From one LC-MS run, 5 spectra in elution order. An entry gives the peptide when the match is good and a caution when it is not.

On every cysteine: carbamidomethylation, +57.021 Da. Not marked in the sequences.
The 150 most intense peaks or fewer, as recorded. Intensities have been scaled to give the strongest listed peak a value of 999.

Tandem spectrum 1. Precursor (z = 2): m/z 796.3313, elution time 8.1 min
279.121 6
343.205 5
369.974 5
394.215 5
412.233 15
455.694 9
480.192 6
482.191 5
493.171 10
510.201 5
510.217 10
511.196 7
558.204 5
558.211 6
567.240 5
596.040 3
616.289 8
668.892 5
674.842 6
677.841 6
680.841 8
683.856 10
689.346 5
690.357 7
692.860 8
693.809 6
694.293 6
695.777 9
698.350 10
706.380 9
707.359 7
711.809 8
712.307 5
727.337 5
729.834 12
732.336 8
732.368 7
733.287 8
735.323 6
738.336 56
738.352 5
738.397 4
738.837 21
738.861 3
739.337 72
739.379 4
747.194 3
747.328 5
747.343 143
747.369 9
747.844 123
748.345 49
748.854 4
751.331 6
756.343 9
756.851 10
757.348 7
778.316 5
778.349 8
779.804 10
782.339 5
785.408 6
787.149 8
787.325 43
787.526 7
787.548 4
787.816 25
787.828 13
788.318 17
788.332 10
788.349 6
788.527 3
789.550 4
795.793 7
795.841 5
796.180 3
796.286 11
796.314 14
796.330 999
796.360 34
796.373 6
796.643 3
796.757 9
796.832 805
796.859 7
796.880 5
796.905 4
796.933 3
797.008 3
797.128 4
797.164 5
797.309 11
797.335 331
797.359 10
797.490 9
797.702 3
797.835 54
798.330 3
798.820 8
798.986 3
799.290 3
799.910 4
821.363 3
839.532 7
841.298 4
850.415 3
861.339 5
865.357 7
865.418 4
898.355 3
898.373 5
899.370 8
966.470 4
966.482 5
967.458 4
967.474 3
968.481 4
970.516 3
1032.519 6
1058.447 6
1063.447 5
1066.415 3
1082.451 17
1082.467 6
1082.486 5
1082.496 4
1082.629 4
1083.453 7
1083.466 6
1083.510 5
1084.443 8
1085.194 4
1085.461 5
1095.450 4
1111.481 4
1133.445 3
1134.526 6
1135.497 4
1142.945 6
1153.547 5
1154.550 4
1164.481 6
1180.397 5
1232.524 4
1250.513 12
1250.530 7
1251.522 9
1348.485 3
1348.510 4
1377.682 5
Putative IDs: {"VRSS[+79.9663]PSGNTQSS[+79.9663]PK": "tentative", "VRS[+79.9663]SPSGNTQSS[+79.9663]PK": "doubtful", "VRSS[+79.9663]PSGNTQS[+79.9663]SPK": "doubtful"}
Localization is not certain.
Matched peaks (best match): [(796.330, "parent²⁺"), (747.343, "parent-H3PO4²⁺"), (747.844, "parent-H3PO4²⁺ 13C"), (748.345, "parent-H3PO4²⁺ 13C2"), (787.325, "parent-H2O²⁺"), (787.816, "parent-NH3²⁺"), (1082.451, "y10"), (788.318, "parent-NH3²⁺ 13C"), (412.233, "b4-H3PO4"), (1250.513, "b12-H3PO4"), (493.171, "b4-NH3"), (1251.522, "b12-H3PO4 13C"), (865.357, "b8"), (480.192, "y4-H2O"), (694.293, "b6"), (1164.481, "b11-NH3"), (343.205, "b3"), (898.373, "y8"), (510.201, "b4"), (1083.510, "b11-H3PO4"), (1348.510, "b12")]

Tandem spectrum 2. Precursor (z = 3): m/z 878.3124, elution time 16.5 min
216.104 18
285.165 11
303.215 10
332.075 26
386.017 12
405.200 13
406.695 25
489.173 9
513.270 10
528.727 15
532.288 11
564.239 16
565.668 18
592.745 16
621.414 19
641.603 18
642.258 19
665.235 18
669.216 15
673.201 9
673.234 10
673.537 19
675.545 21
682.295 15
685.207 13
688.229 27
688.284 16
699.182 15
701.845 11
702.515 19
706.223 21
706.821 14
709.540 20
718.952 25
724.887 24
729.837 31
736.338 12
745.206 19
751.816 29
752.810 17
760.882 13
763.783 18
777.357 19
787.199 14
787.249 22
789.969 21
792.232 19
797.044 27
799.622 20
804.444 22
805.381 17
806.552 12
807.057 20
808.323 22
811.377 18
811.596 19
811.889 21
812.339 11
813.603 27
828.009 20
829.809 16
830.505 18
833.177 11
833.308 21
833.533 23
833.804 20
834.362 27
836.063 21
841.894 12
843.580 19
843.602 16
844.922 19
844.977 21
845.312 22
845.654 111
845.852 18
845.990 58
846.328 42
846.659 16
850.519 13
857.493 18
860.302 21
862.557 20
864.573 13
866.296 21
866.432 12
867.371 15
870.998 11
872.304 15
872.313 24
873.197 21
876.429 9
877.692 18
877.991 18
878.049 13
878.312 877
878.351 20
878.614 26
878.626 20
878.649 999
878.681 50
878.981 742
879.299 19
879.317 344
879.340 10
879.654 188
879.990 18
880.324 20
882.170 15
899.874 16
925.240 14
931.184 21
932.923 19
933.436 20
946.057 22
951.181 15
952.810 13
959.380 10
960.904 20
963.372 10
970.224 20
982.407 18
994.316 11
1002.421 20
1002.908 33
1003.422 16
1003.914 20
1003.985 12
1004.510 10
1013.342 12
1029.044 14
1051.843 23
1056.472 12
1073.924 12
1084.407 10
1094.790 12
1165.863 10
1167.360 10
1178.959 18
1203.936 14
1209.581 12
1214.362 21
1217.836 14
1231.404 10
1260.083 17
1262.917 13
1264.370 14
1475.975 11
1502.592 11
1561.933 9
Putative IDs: unassigned

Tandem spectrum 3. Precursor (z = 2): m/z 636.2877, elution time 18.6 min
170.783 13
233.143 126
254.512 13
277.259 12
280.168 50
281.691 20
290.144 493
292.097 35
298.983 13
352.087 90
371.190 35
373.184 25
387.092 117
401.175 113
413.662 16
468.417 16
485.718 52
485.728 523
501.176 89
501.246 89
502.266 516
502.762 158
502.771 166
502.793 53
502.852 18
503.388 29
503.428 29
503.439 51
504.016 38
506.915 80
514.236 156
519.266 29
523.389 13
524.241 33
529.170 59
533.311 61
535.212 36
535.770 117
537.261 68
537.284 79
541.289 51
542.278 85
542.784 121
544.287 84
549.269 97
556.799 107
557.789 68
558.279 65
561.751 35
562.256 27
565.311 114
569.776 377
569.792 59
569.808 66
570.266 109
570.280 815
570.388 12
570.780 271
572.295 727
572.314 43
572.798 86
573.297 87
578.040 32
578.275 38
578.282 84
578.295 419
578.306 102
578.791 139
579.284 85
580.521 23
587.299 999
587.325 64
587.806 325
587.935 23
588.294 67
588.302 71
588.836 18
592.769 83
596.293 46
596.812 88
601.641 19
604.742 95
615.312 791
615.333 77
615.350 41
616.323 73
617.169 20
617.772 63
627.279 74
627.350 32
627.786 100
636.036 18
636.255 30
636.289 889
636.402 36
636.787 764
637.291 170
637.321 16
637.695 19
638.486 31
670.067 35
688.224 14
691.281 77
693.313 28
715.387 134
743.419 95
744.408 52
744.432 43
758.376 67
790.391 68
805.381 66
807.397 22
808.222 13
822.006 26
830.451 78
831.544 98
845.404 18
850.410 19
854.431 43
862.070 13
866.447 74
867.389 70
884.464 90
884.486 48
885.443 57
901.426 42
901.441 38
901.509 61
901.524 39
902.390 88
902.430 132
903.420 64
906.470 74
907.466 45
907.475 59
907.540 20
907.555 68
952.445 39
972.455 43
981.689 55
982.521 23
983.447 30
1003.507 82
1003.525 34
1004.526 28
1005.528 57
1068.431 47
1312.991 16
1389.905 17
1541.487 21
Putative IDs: {"ST[+79.9663]PYKPIDDR": "leaning", "S[+79.9663]TPYKPIDDR": "doubtful"}
Localization is not certain.
Matched peaks (best match): [(587.299, "parent-H3PO4²⁺"), (636.289, "parent²⁺"), (615.312, "y5"), (636.787, "parent²⁺ 13C"), (502.266, "y8²⁺"), (290.144, "y2"), (587.806, "parent-H3PO4²⁺ 13C"), (637.291, "parent²⁺ 13C2"), (502.771, "y8²⁺ 13C"), (627.786, "parent-H2O²⁺ 13C"), (884.464, "b8-H3PO4"), (501.176, "a4"), (592.769, "y9²⁺"), (906.470, "y7"), (627.279, "parent-H2O²⁺"), (529.170, "b4"), (907.475, "y7 13C"), (907.466, "y7 13C"), (1003.525, "y8"), (1004.526, "y8 13C")]

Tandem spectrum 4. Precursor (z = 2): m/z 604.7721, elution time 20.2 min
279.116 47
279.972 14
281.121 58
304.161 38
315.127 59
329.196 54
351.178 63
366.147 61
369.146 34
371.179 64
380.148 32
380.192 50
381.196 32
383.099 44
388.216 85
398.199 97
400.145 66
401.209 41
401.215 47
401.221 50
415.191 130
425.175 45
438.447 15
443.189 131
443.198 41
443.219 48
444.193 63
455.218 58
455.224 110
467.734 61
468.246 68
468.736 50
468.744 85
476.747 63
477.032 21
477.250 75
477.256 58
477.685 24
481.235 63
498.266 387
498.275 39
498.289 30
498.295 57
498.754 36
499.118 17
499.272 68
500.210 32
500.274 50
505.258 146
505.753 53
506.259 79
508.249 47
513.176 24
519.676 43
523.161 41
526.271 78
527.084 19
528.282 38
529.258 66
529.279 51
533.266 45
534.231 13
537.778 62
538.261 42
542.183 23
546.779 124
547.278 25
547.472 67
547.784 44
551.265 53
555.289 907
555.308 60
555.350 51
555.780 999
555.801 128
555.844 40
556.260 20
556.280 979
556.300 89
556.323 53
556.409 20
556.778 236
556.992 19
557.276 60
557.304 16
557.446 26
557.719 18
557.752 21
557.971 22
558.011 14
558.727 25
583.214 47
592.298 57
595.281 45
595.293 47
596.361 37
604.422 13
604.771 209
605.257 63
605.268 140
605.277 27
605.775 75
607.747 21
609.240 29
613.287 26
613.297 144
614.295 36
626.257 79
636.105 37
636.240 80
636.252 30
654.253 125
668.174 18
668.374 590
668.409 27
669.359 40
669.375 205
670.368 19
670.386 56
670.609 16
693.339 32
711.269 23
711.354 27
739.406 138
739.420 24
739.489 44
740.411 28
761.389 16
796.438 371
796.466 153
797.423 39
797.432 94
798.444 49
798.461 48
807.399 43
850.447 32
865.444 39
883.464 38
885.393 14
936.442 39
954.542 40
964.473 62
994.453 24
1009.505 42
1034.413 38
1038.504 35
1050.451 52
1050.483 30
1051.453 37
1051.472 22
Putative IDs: {"TGS[+79.9663]SGALGPPER": "leaning", "TGSS[+79.9663]GALGPPER": "doubtful"}
Localization is not certain.
Matched peaks (best match): [(555.780, "parent-H3PO4²⁺"), (555.289, "y5"), (668.374, "y6"), (498.266, "y4"), (796.438, "y8"), (604.771, "parent²⁺"), (669.375, "y6 13C"), (505.258, "y11-H3PO4²⁺"), (613.297, "b8-H3PO4"), (605.268, "parent²⁺ 13C"), (739.406, "y7"), (443.189, "b6-H3PO4"), (654.253, "b7"), (636.240, "b7-H2O"), (626.257, "a7"), (477.250, "y10-H3PO4²⁺ 13C"), (605.775, "parent²⁺ 13C2"), (444.193, "b6-H3PO4 13C"), (481.235, "y4-NH3"), (476.747, "y10-H3PO4²⁺"), (315.127, "b4-H3PO4"), (1050.451, "y10"), (401.215, "y3"), (383.099, "internal-S[+79.9663]SGA"), (807.399, "b10-H3PO4"), (538.261, "y5-NH3"), (1009.505, "y11-H3PO4"), (523.161, "b6-H2O"), (865.444, "y9-H2O"), (936.442, "b11-H3PO4"), (304.161, "y2"), (883.464, "y9"), (1034.413, "b11"), (1051.453, "y10 13C"), (614.295, "b8-H3PO4 13C"), (740.411, "y7 13C"), (605.277, "parent²⁺ 13C"), (711.269, "b8")]

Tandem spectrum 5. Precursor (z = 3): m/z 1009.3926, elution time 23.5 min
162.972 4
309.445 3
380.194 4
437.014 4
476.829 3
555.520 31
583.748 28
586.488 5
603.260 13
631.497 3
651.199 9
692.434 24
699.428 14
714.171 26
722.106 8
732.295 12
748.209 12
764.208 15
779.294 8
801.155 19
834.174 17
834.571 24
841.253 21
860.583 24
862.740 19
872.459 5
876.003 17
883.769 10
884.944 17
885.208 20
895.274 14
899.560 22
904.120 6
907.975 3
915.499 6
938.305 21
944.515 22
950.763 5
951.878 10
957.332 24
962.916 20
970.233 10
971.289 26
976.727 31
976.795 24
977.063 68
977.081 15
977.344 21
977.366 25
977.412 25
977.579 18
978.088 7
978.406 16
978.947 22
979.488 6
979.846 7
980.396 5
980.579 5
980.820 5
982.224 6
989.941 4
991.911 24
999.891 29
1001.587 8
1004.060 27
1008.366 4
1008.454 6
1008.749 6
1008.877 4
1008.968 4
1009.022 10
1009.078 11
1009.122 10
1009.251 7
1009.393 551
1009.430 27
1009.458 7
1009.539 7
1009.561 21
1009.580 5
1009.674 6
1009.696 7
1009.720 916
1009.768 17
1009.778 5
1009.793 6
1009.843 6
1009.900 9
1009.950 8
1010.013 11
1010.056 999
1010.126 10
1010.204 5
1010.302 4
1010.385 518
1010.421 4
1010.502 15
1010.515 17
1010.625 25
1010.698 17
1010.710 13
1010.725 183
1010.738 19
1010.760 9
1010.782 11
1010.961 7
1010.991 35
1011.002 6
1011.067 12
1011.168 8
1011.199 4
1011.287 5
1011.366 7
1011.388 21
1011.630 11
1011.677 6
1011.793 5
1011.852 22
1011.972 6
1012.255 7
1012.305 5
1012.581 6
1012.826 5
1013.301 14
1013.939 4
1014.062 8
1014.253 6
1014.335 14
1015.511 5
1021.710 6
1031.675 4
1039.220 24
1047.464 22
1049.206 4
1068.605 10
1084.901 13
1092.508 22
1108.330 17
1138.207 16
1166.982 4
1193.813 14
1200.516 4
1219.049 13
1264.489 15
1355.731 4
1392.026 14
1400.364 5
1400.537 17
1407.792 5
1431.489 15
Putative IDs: {"KDEETEESEY[+79.9663]DS[+79.9663]EHENSEPVTNIR": "tentative", "KDEETEESEY[+79.9663]DSEHENS[+79.9663]EPVTNIR": "doubtful", "KDEETEES[+79.9663]EY[+79.9663]DSEHENSEPVTNIR": "doubtful", "KDEETEES[+79.9663]EYDS[+79.9663]EHENSEPVTNIR": "doubtful"}
Localization is not certain.
Matched peaks (best match): [(1009.393, "parent³⁺"), (977.063, "parent-H3PO4³⁺ 13C"), (976.727, "parent-H3PO4³⁺"), (1400.537, "y23-H3PO4²⁺"), (1392.026, "y22²⁺"), (699.428, "y6"), (603.260, "b5"), (732.295, "b6"), (915.499, "y8")]

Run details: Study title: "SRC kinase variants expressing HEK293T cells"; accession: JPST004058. Source species: Homo sapiens. Lysate digested with EasyPep Mini kit; phosphopeptides enriched with High-Select TiO2 kit; LC-MS/MS. Conditions of this sample: strain: HEK293T; material: cell lysate; extract: TiO2 phosphopeptide enrichment; genotype: GFP only (control). The proteins had been digested by trypsin.